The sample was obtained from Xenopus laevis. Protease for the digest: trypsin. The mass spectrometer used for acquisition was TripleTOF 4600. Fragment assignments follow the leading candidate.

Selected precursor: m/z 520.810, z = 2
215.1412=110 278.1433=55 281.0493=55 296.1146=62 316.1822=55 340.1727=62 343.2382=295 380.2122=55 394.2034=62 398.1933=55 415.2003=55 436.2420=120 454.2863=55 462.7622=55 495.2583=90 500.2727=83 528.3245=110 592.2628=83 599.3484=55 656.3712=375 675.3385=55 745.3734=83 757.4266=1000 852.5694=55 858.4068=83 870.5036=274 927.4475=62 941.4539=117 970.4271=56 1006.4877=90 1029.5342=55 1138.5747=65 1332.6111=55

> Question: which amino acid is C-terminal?
Lysine, symbol K.

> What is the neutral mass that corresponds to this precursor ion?
Neutral mass: 1039.605 Da; formula: (m/z − 1.00728) × 2.

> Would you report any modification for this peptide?
The answer is no.

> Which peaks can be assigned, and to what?
343.2382 is y3 +PVK, 528.3245 is y5 +GQ, 599.3484 is y6 +A, 656.3712 is y7 +G, 757.4266 is y8 +T, 870.5036 is y9 +I, 462.7622 is y10-NH3++, 215.1412 is int. IT

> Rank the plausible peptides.
- VAITGAGQPVK: 99%

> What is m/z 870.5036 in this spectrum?
m/z 870.5036 is assigned as y9, that is, the last 9 residues (ITGAGQPVK), charge 1+.

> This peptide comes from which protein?
Targeting protein for Xklp2-A (tpx2-a, Q6NUF4), residues 207 to 217; it is shared, with other genes numbering 1.

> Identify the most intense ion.
m/z 757.4266, ion y8, the last 8 residues (TGAGQPVK), charge 1+.